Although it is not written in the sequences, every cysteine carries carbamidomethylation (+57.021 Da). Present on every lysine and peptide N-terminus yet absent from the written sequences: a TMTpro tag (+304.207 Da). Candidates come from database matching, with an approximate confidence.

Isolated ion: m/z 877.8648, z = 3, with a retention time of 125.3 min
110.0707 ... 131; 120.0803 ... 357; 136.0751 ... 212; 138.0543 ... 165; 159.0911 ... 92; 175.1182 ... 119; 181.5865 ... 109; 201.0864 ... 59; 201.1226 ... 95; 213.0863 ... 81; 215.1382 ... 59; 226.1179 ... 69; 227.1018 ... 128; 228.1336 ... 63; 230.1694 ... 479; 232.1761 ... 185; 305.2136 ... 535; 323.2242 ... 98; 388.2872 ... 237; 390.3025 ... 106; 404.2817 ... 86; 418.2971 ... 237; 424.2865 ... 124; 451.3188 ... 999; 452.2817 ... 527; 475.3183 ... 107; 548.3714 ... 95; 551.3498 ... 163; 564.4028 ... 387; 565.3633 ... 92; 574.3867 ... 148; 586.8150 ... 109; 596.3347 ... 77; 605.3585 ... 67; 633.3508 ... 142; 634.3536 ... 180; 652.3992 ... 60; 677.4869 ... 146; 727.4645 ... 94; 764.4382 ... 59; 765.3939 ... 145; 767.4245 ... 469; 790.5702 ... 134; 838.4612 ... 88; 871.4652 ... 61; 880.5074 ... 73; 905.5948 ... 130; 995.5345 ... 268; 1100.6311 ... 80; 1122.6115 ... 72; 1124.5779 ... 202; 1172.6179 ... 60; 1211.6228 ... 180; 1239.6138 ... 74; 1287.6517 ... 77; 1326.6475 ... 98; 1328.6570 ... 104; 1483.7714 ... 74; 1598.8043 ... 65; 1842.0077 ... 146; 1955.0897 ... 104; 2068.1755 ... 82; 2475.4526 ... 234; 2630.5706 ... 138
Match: FVTDIDELGKDLLLK
Estimated probability: 99%
Chemical formula: C103[13C]21H206N20[15N]6O34 | Theoretical neutral mass: 2630.5716 Da | Error: +0.4 ppm | Matched intensity: 49% | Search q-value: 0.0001 | Protein: Cyclin-dependent kinase 6 (Cdk6, Q64261) | Position in protein: 265-279 | Species: Mus musculus | Observed mass: 2630.573 Da | Residues the ladder does not order: L8-K10
Ion assignments:
120.0803 → F immonium
201.1226 → internal VT
305.2136 → whole tag
424.2865 → a1
451.3188 → y1
452.2817 → b1
551.3498 → b2
564.4028 → y2
605.3585 → internal GKD
652.3992 → b3
677.4869 → y3
767.4245 → b4
790.5702 → y4
880.5074 → b5
905.5948 → y5
995.5345 → b6
1124.5779 → b7
1842.0077 → b11
1955.0897 → b12
2068.1755 → b13

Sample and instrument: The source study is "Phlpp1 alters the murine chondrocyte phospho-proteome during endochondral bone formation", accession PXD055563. Sampled organism(s): Mus musculus. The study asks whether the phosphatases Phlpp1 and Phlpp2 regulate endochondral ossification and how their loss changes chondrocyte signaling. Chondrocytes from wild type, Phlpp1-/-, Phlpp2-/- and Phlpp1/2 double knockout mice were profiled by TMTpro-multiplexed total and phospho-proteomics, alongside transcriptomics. Experimental condition: material: chondrocytes; extract: total protein (unenriched); fraction: 11. The protease here was trypsin. Instrument of acquisition: Orbitrap Fusion Lumos.